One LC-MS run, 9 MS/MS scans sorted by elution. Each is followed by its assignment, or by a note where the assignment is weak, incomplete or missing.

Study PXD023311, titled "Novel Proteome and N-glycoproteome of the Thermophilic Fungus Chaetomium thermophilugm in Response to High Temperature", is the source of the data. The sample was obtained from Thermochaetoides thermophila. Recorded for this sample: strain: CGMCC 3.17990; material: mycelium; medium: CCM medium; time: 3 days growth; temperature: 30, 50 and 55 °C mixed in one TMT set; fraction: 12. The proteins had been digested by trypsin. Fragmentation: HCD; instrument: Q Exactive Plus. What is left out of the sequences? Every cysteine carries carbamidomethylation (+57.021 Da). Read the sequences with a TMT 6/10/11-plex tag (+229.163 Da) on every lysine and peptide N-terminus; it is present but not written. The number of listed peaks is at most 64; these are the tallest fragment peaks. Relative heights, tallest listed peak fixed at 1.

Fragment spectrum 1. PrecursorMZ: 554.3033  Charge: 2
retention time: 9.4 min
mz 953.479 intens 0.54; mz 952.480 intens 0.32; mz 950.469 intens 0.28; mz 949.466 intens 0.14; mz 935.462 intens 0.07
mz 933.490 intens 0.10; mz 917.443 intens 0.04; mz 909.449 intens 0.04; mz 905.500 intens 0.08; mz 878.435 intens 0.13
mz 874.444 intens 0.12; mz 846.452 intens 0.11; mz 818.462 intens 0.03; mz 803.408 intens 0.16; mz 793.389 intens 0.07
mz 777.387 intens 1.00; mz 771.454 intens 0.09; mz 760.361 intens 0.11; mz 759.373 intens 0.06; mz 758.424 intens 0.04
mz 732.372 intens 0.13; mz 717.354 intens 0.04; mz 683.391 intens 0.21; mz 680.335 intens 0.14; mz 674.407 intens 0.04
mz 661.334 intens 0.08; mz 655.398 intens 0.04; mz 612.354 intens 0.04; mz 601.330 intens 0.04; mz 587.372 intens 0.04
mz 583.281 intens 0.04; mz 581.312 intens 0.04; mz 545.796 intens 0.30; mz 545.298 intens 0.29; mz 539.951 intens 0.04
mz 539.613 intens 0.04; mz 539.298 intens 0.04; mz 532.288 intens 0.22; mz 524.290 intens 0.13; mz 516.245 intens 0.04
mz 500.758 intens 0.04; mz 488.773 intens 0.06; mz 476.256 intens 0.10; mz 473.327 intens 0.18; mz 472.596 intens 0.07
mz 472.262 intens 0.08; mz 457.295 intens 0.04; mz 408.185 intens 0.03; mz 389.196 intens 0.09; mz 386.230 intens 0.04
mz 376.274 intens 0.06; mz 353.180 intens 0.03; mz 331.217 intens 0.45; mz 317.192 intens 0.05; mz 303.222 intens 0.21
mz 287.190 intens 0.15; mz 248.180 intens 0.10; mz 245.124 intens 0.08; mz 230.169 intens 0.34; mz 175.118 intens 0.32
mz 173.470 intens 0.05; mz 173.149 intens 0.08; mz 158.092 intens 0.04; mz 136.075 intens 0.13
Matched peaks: 175.118 y1 +R, 583.281 y5, 680.335 y6 +P, 777.387 y7 +P, 389.196 y7^2, 331.217 b1 +T, 612.354 b4 +PPS, 683.391 b5 +A, 846.452 b6 +Y, 933.490 b7 +S, 158.092 y1-NH3, 245.124 y2-NH3, 408.185 y3-NH3, 759.373 y7-H2O, 760.361 y7-NH3, 303.222 a1, 655.398 a5, 818.462 a6, 545.298 precursor-H2O^2, 353.180 int. PPSA, 516.245 int. PPSAY, 136.075 imm(Y), 230.169 cleaved tag, 545.796 precursor-H2O^2 M+1
Best candidate: TPPSAYSR - 98%
Formula: C46[13C]4H79N12[15N]O15
Species: Chaetomium thermophilum
Measured neutral mass: 1106.592 Da
Residues the ladder does not order: none

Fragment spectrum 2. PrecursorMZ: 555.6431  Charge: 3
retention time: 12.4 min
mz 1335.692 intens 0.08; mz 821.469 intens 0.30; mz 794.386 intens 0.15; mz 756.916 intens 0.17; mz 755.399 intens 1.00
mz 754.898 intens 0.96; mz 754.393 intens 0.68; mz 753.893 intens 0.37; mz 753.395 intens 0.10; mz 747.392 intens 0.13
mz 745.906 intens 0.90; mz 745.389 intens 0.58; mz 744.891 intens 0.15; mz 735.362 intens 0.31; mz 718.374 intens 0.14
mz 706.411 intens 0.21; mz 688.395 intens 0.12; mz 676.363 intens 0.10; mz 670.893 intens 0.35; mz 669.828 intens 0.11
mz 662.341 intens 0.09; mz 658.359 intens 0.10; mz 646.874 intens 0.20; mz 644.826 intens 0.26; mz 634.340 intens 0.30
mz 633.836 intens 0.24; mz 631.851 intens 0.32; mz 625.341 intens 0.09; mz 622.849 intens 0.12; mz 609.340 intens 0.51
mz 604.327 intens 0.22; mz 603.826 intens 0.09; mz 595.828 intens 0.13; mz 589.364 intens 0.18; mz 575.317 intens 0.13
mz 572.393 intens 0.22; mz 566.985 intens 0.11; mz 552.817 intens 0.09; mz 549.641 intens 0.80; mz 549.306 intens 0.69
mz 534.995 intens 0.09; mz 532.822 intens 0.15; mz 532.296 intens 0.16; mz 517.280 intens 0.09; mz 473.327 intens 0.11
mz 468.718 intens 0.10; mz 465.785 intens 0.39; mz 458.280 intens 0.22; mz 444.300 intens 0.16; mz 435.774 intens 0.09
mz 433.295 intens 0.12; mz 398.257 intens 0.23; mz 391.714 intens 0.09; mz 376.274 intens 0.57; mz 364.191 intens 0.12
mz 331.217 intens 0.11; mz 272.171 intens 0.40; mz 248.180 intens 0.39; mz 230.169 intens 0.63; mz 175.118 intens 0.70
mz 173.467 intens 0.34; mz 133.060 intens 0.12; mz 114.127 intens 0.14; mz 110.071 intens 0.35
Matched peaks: 175.118 y1 +R, 735.362 y7, 604.327 y9^2 +KD, 458.280 b2 +LD, 465.785 b4^2 +KD, 552.817 b6^2 +SS, 631.851 b8^2 +GT, 688.395 b9^2 +I, 745.906 b10^2 +D, 622.849 b8-H2O^2, 549.641 precursor-H2O^3, 230.169 cleaved tag
Best candidate: LDKDSSGTIDR - 60%
Measured neutral mass: 1663.907 Da

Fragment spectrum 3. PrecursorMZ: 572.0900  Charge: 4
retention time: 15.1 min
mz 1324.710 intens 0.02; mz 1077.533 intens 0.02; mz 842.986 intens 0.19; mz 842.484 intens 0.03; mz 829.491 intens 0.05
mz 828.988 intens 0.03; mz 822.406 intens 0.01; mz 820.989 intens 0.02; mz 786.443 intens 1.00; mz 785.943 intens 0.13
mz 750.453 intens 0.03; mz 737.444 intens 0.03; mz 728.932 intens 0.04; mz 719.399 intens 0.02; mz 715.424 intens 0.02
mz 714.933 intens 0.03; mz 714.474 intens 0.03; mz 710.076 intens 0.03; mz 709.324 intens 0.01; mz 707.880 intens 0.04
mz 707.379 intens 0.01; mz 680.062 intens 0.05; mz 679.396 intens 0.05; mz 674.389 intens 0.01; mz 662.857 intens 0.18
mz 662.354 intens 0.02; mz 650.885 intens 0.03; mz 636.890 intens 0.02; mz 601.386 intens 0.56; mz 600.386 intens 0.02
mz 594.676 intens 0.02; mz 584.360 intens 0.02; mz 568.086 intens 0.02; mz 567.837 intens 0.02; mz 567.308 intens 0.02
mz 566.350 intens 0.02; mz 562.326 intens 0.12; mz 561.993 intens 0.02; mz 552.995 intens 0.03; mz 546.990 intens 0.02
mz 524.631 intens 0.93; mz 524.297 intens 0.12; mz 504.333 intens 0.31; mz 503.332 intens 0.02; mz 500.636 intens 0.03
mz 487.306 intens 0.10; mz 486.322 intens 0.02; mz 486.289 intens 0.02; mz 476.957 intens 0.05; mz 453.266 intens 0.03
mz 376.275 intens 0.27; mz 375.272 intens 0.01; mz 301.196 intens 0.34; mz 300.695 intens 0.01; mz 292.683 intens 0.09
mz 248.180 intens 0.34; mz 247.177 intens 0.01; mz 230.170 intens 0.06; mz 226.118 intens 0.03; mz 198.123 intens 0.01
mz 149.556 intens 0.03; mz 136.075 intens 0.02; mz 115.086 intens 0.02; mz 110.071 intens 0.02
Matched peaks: none made
Best candidate: no reliable match
Measured neutral mass: 2284.331 Da

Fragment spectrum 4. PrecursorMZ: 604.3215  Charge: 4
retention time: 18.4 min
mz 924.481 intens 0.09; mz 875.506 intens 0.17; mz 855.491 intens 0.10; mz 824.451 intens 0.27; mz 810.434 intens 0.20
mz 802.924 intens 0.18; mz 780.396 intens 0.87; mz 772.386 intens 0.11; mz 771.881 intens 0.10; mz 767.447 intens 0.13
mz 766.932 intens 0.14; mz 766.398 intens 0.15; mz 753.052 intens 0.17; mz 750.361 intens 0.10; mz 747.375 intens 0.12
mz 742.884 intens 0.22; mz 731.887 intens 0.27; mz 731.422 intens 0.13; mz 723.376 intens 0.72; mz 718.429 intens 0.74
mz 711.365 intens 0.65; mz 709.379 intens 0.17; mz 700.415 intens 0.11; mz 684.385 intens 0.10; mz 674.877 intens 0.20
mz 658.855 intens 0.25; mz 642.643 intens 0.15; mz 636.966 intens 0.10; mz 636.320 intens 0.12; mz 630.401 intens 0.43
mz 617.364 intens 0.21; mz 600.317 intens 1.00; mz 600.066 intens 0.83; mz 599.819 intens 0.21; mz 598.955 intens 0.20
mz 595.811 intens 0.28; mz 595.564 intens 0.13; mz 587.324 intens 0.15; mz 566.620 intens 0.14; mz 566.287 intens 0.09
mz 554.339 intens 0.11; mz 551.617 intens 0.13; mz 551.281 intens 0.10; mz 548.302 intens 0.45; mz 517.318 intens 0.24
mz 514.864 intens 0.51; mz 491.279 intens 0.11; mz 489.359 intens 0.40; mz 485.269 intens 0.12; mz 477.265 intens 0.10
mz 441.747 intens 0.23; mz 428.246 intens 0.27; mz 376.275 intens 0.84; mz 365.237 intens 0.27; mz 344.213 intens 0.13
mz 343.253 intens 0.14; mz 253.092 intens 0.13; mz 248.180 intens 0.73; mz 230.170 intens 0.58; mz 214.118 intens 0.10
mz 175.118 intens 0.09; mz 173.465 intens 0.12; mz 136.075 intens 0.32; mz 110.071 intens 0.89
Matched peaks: none made
Best candidate: unknown
Measured neutral mass: 2413.257 Da

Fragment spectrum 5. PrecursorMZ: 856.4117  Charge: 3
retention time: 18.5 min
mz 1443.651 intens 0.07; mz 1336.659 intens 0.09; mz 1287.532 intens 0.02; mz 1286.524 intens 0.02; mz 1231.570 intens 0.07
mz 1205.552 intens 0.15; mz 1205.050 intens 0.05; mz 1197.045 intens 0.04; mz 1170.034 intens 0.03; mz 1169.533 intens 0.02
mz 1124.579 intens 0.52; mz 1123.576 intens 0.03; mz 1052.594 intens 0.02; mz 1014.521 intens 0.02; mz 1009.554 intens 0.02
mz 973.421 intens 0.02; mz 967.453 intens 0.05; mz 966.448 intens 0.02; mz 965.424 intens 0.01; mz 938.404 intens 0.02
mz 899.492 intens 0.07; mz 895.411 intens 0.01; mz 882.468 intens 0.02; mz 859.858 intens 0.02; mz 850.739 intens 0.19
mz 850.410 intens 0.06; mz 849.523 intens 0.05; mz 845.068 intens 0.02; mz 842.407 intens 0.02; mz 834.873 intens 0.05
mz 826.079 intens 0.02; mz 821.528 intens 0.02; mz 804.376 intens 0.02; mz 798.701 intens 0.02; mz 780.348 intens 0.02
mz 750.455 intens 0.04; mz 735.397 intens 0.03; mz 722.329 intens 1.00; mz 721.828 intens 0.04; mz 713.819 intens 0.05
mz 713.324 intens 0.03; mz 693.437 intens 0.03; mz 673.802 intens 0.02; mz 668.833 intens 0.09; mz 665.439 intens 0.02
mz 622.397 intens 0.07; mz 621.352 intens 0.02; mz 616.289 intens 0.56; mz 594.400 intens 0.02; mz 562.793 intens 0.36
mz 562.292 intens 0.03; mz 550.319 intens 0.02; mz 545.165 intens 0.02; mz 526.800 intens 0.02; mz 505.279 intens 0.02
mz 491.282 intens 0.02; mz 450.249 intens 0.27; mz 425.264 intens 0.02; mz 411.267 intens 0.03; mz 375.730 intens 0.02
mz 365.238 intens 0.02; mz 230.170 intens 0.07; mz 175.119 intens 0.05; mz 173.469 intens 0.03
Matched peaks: none made
Best candidate: no confident match
Measured neutral mass: 2566.213 Da

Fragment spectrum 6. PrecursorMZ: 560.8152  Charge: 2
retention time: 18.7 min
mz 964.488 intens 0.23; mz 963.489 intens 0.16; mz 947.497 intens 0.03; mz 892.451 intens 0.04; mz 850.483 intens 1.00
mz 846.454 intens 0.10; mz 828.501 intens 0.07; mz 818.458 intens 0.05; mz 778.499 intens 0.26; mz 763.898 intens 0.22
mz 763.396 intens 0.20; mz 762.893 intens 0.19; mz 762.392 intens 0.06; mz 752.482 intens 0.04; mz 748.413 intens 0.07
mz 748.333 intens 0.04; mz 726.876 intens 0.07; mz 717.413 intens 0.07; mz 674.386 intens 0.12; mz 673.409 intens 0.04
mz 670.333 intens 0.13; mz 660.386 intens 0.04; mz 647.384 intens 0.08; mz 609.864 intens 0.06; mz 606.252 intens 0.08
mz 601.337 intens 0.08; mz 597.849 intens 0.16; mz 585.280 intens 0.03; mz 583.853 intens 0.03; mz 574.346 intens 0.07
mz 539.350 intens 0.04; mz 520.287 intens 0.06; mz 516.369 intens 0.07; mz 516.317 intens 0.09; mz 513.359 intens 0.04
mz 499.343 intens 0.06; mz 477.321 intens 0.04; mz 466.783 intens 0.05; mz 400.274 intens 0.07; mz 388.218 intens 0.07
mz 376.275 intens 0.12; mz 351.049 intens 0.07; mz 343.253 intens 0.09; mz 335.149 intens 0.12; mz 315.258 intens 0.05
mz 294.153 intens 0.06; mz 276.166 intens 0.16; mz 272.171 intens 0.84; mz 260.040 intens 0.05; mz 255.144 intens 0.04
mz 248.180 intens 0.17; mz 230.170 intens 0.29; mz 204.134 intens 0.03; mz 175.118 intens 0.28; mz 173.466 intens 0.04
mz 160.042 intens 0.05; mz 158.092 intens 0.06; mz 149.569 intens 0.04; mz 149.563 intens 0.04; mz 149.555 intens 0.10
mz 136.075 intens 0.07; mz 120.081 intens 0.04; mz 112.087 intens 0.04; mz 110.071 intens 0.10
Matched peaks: 175.118 y1 +R, 276.166 y2 +T, 520.287 y4 +FP, 343.253 b1 +L, 601.337 b3 +EE, 748.413 b4 +F, 158.092 y1-NH3, 315.258 a1, 112.087 imm(R-NH3), 120.081 imm(F), 230.170 cleaved tag
Best candidate: LEEFPTR - 70%
Measured neutral mass: 1119.616 Da

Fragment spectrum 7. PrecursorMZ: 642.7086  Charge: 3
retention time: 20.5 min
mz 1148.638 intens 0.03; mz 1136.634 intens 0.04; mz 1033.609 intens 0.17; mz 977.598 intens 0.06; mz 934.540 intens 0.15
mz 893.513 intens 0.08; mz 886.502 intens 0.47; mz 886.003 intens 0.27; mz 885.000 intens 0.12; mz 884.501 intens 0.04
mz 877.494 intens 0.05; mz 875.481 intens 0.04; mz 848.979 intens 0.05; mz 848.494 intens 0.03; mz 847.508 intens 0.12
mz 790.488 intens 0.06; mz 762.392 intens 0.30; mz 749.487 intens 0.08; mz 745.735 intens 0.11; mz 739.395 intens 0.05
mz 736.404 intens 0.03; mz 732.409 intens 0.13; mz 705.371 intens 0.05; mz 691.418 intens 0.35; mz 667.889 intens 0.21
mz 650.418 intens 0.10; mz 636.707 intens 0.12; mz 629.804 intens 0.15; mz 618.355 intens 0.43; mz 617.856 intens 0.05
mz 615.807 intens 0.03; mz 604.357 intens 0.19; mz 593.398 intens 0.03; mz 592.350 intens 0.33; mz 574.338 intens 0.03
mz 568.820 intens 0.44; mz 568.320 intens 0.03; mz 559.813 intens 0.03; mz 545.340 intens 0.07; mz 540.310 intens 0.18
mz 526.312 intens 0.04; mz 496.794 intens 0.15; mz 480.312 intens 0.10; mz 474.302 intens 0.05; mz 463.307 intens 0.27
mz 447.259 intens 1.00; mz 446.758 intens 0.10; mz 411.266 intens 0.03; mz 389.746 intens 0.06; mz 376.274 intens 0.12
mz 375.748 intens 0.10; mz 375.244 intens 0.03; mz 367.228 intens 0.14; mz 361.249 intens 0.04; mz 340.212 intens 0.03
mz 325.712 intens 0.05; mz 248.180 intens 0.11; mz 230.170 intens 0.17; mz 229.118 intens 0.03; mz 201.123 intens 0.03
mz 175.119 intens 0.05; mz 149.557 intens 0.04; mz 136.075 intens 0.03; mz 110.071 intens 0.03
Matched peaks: none made
Best candidate: unassigned
Measured neutral mass: 1925.104 Da

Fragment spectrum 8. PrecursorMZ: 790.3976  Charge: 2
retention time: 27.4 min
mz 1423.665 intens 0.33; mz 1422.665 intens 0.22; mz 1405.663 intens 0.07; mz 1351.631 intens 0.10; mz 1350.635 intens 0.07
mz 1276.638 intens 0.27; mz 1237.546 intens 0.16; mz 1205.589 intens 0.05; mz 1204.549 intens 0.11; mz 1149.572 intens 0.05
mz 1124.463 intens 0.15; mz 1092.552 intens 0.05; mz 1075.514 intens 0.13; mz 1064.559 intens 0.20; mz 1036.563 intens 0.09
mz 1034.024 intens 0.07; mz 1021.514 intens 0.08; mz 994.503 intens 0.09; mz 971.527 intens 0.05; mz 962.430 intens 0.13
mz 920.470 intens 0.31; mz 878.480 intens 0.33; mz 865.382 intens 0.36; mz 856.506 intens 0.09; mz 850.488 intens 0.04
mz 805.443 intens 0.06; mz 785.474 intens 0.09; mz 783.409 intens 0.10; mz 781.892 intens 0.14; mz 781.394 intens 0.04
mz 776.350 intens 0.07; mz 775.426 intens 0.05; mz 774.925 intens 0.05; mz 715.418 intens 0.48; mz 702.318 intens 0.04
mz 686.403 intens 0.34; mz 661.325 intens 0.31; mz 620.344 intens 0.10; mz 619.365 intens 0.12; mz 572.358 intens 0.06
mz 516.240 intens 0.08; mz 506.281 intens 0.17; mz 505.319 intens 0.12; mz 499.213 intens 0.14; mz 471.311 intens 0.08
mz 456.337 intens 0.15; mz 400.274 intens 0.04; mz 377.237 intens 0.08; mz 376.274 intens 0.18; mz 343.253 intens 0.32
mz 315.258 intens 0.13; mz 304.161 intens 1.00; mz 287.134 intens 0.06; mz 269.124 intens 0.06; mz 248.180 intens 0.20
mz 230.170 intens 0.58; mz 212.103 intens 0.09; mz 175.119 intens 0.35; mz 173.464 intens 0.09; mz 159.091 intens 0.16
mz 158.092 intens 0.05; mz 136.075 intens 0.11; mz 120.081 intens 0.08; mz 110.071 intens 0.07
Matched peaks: none made
Best candidate: no confident match
Measured neutral mass: 1578.781 Da

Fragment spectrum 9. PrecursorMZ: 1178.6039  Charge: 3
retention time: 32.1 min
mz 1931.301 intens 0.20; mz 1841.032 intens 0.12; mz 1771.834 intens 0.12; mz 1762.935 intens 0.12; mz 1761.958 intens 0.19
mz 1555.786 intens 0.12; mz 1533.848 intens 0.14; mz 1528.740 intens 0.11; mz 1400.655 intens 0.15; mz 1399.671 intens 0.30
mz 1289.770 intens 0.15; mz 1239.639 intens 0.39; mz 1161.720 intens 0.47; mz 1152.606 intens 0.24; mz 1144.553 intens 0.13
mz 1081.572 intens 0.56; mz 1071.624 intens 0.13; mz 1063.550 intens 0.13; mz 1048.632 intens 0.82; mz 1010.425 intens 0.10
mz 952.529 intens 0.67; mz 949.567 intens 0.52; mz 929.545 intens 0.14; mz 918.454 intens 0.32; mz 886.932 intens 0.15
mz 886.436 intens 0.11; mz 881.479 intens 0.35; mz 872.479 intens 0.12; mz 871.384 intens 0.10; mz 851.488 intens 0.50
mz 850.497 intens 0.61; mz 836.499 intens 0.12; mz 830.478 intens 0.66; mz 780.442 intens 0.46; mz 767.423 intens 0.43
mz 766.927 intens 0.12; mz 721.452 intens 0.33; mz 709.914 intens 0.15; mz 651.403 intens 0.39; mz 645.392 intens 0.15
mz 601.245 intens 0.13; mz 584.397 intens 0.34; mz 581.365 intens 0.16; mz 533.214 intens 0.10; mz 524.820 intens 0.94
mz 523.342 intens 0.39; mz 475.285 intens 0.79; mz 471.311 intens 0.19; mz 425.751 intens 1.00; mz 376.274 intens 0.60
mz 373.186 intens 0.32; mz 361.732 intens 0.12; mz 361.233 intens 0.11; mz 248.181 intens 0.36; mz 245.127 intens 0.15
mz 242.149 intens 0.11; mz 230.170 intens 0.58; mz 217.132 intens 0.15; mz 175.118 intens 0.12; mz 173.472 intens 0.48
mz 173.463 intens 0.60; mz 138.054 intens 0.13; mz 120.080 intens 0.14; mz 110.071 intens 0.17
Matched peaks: none made
Best candidate: none found
Measured neutral mass: 3532.790 Da